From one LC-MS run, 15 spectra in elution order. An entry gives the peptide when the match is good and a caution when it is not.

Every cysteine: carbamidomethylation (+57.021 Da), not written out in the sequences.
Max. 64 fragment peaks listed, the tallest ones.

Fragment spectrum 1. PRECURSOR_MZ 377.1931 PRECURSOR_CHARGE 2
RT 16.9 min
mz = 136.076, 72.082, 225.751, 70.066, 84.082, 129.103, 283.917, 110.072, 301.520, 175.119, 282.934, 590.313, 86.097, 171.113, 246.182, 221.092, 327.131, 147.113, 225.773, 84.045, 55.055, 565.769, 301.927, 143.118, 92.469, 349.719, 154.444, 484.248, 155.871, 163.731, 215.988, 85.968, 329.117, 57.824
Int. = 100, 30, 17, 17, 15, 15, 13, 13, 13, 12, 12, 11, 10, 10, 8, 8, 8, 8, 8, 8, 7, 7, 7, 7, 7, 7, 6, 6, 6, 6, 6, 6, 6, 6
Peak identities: y1 +K 147.113 | y2 +V 246.182 | y6 590.313 | b2 +YG 221.092 | y1-H2O 129.103 | imm(V) 72.082 | imm(E-H2O) 84.045 | imm(K-NH3) 84.082 | imm(Y) 136.076
Candidates:
* YGGTEVK (prob. 70%)

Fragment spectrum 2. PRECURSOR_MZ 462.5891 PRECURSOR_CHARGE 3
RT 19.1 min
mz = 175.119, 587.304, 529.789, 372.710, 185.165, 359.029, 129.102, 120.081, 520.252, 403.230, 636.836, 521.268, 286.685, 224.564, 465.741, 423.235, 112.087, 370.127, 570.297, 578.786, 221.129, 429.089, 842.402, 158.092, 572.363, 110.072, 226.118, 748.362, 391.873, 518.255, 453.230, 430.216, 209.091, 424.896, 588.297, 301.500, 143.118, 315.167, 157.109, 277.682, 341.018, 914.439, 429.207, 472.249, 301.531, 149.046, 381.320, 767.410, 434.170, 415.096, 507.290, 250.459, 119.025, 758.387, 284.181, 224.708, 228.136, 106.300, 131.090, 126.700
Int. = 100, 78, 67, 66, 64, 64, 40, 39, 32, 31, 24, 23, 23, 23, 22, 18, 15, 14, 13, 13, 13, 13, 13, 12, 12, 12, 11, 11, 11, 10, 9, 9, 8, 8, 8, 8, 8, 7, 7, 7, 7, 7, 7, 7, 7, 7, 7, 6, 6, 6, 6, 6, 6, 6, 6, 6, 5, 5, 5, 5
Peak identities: no assignments
Candidates: unassigned

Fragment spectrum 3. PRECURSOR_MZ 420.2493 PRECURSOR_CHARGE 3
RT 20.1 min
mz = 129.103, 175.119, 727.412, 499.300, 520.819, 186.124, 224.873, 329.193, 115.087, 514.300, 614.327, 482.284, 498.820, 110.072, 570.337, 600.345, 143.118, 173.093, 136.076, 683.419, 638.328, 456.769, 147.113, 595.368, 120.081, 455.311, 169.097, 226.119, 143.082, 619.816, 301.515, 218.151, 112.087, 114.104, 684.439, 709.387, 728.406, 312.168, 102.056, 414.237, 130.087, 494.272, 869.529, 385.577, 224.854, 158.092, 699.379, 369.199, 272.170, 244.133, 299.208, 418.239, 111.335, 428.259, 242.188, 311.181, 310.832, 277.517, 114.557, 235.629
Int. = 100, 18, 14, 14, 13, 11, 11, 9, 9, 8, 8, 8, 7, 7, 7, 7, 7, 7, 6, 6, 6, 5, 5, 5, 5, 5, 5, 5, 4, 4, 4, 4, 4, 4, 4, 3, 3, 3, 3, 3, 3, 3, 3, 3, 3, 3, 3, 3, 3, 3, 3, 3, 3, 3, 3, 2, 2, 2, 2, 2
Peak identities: no assignments
Candidates: unidentified

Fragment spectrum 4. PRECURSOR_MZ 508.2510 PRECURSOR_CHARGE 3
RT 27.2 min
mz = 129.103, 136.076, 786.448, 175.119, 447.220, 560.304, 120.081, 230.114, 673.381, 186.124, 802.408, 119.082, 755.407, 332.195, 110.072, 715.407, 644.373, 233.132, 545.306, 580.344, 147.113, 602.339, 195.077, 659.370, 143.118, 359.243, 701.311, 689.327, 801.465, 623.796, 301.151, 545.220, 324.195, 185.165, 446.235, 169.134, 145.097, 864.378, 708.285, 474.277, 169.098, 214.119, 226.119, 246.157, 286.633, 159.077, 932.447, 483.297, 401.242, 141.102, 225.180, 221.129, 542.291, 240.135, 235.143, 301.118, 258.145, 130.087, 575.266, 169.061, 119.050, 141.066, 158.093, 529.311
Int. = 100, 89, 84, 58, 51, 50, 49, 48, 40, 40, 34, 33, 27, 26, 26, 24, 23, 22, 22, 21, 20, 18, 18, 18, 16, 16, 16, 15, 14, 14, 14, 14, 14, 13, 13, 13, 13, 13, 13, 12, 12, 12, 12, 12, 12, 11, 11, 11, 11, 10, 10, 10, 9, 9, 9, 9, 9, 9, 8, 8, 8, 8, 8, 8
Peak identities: no assignments
Candidates: no reliable match

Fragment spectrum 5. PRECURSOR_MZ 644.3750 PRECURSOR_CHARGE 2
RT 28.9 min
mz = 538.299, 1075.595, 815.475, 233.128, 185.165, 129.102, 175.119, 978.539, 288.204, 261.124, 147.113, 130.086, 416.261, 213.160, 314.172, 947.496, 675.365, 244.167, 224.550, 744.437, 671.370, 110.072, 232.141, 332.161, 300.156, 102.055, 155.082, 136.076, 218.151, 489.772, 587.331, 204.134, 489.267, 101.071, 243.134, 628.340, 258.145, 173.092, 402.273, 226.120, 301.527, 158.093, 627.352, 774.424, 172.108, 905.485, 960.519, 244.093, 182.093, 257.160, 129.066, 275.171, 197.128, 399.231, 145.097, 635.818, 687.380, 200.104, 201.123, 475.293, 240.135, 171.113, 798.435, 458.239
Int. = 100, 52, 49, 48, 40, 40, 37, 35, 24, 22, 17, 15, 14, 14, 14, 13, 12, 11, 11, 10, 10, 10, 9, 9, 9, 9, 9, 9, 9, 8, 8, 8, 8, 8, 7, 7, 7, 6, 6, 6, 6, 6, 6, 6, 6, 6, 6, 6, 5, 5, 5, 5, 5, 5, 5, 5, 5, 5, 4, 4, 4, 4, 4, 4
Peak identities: y1 +K 147.113 | y2 +G 204.134 | y5 +PST 489.267 | y7 +VR 744.437 | y8 +A 815.475 | y9 +Y 978.539 | y9^2 489.772 | y10 +P 1075.595 | y10^2 538.299 | b2 +IV 213.160 | y1-H2O 129.102 | y1-NH3 130.086 | y6-H2O 627.352 | y6-NH3 628.340 | y8-H2O^2 399.231 | y9-H2O 960.519 | a2 185.165 | int. AV 171.113 | int. VP 197.128 | int. PY-CO 233.128 | int. PY 261.124 | int. PYA 332.161 | int. PYAVR 587.331 | imm(Y) 136.076
Candidates:
* IVPYAVRPSTGK (prob. 95%)
Elemental formula: C59H98N16O16; Intensity explained: 61%

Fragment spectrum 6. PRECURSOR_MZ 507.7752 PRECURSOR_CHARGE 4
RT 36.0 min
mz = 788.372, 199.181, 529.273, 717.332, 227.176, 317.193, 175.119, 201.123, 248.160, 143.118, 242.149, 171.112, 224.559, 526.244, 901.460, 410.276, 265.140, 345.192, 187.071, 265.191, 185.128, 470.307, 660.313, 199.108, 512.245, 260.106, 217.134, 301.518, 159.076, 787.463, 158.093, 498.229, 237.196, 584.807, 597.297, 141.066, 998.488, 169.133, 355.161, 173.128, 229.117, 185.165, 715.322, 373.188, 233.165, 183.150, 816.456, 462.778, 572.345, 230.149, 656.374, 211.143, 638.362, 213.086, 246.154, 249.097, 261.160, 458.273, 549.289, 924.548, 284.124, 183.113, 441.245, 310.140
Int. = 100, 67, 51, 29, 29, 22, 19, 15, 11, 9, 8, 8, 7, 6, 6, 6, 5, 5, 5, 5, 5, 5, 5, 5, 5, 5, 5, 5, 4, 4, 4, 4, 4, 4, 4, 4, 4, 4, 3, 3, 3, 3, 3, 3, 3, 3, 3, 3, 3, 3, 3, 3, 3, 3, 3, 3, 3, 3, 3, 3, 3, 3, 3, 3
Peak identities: no assignments
Candidates: no reliable match

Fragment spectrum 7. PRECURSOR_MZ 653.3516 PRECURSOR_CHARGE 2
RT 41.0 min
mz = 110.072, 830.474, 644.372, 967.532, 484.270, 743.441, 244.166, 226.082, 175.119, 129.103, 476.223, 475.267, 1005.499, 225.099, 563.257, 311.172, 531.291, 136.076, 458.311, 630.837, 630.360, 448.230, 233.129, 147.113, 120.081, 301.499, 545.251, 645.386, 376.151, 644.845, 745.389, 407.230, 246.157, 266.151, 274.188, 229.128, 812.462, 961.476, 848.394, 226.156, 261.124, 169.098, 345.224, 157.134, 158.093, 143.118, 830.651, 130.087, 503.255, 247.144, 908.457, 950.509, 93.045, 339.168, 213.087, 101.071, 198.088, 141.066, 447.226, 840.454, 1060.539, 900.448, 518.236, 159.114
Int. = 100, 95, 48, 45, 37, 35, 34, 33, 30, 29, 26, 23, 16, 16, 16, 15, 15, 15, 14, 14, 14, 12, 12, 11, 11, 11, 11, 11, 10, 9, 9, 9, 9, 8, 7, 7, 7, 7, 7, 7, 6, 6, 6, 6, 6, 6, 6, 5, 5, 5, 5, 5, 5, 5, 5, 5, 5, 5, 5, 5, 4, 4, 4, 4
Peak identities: no assignments
Candidates: no reliable match

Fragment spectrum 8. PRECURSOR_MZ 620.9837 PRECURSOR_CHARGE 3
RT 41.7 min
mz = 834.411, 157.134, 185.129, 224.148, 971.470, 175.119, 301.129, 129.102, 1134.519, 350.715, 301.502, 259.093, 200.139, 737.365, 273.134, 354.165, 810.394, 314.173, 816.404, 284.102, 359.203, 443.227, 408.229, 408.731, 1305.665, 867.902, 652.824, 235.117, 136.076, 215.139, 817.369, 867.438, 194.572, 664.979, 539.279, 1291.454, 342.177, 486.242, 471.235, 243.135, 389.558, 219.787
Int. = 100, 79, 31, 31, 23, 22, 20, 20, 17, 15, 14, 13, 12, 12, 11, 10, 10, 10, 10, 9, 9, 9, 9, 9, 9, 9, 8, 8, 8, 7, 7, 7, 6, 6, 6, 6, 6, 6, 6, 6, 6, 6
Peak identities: no assignments
Candidates: not identified

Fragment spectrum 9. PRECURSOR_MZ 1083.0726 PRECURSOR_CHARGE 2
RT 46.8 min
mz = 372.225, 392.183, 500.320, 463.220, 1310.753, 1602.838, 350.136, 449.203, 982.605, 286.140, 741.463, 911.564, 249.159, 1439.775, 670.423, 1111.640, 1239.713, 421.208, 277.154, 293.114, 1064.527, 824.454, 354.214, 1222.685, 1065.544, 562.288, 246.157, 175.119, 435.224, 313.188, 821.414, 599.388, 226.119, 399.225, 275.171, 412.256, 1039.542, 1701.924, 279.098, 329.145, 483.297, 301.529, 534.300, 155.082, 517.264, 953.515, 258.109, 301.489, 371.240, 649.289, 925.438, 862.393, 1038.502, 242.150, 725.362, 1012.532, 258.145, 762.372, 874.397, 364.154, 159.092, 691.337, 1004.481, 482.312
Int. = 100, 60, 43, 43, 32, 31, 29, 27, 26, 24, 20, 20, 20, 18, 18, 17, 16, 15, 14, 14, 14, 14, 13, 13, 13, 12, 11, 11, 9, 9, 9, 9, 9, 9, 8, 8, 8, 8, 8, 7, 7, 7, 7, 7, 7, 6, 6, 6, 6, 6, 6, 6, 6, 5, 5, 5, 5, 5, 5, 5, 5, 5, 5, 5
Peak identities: no assignments
Candidates: unidentified

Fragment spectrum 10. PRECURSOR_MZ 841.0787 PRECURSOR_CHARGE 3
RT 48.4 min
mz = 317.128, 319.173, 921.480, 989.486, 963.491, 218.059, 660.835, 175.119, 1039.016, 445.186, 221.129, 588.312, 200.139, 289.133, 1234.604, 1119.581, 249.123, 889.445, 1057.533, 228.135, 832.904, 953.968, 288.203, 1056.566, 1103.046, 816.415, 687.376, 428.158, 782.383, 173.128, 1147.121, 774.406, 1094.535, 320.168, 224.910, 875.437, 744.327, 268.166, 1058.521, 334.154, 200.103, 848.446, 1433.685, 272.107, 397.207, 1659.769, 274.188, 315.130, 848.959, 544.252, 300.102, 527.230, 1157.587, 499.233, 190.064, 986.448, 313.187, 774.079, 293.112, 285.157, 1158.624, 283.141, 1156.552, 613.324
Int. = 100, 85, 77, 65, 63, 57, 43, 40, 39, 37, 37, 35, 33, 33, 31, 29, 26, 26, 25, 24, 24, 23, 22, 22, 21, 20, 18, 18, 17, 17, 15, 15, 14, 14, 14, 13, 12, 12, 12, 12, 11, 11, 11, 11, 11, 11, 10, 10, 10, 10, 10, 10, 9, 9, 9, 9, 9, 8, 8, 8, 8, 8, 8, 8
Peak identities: no assignments
Candidates: unknown

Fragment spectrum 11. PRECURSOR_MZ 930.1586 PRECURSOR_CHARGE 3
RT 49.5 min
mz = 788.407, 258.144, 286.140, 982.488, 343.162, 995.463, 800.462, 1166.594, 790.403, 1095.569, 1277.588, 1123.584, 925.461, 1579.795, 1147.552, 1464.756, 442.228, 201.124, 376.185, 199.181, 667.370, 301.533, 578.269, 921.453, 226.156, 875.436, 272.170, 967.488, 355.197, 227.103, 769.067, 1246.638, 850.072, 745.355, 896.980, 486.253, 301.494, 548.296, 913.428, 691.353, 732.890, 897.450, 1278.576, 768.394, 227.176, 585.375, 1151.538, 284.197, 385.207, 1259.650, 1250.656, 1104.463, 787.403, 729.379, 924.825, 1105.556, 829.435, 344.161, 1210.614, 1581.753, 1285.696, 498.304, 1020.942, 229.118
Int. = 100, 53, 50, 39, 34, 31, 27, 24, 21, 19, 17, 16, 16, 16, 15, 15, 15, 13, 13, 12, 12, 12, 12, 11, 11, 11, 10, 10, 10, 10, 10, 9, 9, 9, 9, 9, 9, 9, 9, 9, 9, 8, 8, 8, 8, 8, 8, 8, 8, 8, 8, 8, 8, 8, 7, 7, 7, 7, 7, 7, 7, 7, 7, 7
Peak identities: no assignments
Candidates: unassigned

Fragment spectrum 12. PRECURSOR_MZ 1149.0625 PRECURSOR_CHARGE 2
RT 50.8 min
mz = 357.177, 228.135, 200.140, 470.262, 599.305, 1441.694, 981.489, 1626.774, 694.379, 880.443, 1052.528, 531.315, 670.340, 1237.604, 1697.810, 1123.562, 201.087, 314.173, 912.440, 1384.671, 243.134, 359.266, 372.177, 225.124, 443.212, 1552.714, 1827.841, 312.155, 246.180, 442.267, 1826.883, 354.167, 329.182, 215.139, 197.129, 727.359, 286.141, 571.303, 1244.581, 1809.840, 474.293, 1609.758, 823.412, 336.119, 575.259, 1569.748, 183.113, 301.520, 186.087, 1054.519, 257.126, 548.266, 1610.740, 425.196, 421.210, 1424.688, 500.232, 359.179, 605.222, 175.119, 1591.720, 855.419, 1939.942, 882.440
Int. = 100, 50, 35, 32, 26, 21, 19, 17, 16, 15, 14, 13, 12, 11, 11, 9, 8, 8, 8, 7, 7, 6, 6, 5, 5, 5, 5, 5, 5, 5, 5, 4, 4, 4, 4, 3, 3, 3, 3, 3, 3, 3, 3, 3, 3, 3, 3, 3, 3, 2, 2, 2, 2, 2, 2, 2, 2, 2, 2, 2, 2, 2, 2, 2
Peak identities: no assignments
Candidates: not identified

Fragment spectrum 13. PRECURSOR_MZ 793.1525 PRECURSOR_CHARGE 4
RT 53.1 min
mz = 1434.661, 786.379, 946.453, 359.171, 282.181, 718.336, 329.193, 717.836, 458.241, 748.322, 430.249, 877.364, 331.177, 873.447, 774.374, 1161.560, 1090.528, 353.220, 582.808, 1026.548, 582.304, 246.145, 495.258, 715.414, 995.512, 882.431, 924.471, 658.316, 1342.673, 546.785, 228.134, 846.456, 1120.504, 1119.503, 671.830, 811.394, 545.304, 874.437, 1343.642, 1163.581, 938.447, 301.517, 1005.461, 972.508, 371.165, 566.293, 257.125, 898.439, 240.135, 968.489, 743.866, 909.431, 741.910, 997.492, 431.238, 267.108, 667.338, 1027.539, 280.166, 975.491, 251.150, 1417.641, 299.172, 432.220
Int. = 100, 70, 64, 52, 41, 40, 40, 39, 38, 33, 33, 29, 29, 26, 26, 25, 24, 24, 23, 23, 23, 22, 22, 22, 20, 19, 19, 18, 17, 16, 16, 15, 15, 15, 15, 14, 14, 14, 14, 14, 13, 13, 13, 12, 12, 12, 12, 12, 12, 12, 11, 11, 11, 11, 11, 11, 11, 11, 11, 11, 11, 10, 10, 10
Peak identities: y6 748.322 | y7 +E 877.364 | y8 +K 1005.461 | y9 +N 1119.503 | y12 +PAF 1434.661 | y12^2 717.836 | y17^2 946.453 | b3 +APL 282.181 | y12-NH3 1417.641 | int. PGGF 359.171 | int. PGGFV 458.241 | y12^2 M+1 718.336 | y9 M+1 1120.504
Candidates:
* APLSGTVTSVEHVPGGFVPAFNKESENNER (prob. 60%)

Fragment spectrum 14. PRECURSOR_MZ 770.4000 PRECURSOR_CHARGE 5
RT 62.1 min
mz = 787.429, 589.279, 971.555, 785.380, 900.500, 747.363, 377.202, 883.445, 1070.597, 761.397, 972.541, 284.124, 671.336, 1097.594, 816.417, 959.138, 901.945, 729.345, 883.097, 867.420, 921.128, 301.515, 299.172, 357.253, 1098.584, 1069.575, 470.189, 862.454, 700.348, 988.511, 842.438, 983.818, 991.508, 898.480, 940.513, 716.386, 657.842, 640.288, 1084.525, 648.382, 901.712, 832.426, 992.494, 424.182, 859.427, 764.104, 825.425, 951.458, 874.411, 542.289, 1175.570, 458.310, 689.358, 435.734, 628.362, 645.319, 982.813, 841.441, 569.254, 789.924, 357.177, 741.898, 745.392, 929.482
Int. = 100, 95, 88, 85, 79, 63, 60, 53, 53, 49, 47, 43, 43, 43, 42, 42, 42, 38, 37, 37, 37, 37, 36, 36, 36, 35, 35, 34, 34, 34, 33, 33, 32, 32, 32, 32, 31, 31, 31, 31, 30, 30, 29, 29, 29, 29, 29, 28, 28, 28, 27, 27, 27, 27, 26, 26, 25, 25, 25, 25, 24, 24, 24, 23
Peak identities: no assignments
Candidates: no peptide assigned

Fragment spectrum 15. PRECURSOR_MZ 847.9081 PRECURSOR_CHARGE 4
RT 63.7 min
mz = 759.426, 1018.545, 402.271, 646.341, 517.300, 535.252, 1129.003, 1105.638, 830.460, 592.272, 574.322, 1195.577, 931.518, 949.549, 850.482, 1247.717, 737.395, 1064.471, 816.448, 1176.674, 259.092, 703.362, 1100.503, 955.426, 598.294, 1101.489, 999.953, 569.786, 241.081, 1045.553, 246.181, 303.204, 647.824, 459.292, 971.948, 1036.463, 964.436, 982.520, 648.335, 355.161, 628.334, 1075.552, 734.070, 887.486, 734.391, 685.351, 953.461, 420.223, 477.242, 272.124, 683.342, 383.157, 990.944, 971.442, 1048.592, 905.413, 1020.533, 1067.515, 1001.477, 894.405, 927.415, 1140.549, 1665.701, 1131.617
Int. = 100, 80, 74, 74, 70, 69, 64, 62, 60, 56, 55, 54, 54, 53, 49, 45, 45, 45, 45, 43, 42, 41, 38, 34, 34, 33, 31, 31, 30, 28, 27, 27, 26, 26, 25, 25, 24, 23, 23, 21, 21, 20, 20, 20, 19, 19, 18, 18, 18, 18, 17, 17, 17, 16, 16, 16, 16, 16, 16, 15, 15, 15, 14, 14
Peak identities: no assignments
Candidates: no peptide assigned

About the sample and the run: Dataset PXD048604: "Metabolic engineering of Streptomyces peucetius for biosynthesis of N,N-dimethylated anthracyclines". In terms of species, the sample is from Streptomyces peucetius subsp. caesius. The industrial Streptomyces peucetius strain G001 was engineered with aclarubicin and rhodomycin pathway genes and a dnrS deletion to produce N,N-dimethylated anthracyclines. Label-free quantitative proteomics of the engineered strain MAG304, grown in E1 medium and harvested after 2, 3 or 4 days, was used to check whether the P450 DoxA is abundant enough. Enzymatic digestion was performed using trypsin. Mass spectrometer Q Exactive HF, fragmentation HCD.